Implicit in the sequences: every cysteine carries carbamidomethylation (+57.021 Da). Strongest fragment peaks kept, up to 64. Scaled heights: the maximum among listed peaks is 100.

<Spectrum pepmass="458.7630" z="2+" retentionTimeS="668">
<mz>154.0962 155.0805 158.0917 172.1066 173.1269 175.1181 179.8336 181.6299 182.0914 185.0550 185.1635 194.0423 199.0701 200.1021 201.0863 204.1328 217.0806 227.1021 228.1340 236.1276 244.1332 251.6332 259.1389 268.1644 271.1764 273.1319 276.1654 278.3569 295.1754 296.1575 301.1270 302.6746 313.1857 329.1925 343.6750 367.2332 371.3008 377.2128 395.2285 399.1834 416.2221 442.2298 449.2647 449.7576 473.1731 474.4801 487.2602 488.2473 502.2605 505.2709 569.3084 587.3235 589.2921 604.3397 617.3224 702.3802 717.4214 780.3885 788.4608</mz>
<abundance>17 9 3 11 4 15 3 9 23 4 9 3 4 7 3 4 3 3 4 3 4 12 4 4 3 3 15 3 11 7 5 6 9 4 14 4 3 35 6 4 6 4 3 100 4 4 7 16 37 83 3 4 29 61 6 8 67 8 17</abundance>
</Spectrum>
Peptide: QALVQTTR
Conf.: secure
Formula: C38H69N13O13 | Explained intensity: 67% | Neutral mass: 915.511 Da
Identified fragments: 175.1181 is y1, 276.1654 is y2, 377.2128 is y3, 505.2709 is y4, 604.3397 is y5, 302.6746 is y5^2+, 717.4214 is y6, 788.4608 is y7, 200.1021 is b2, 313.1857 is b3, 158.0917 is y1-NH3, 259.1389 is y2-NH3, 487.2602 is y4-H2O, 488.2473 is y4-NH3, 244.1332 is y4-H2O^2+, 182.0914 is b2-H2O, 295.1754 is b3-H2O, 296.1575 is b3-NH3, 395.2285 is b4-NH3, 172.1066 is a2, 449.7576 is p-H2O^2+, 228.1340 is internal VQ

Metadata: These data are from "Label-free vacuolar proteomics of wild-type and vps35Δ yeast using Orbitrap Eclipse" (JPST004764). Organism(s): Saccharomyces cerevisiae. The sample: strain: BY4741; material: isolated vacuoles; genotype: vps35 deletion; time: stationary phase. Proteolytic enzyme: trypsin. Tandem mass spectra were obtained on Orbitrap Eclipse by means of HCD fragmentation.